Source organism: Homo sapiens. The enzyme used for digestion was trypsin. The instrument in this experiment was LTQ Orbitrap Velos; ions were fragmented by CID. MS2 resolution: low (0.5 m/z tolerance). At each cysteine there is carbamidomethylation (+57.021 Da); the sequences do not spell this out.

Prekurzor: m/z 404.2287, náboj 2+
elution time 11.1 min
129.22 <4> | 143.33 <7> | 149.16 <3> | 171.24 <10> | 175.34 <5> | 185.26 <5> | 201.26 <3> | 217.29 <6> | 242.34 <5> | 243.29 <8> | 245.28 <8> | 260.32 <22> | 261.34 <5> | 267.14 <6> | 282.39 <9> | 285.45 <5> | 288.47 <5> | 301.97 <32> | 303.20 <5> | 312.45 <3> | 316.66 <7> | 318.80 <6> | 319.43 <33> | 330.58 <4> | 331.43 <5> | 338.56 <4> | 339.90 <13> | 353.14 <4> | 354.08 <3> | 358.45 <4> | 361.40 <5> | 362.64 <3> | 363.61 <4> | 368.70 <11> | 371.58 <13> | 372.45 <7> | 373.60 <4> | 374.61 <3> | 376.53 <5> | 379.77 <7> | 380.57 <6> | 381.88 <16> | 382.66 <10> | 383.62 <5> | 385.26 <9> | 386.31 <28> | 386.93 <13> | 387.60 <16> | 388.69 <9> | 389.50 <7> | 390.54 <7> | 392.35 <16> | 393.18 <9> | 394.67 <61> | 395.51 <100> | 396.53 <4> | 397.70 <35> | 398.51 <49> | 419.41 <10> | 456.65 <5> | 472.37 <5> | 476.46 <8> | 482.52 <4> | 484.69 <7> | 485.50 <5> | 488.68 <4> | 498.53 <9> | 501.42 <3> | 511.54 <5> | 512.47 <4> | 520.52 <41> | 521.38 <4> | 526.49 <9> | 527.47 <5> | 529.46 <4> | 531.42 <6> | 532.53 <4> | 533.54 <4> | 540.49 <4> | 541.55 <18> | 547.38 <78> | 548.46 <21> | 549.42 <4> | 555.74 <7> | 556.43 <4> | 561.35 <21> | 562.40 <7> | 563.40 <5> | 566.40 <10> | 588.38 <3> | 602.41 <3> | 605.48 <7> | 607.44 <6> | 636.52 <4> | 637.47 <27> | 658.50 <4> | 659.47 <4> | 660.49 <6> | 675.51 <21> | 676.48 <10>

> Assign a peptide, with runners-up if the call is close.
AVAFHPR[+10.0083] (prob. 95%)

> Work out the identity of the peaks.
- 171.24: b2
- 185.26: y1
- 282.39: y2
- 319.43: y5(2+)
- 368.70: y6(2+)
- 395.51: parent-H2O(2+)
- 419.41: y3
- 566.40: y4
- 637.47: y5

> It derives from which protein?
Ribosome biogenesis protein BOP1 (BOP1, Q14137), residues 668 to 674.

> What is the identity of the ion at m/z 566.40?
The signal at m/z 566.40 is annotated y4: the last 4 residues (FHPR), charge 1+.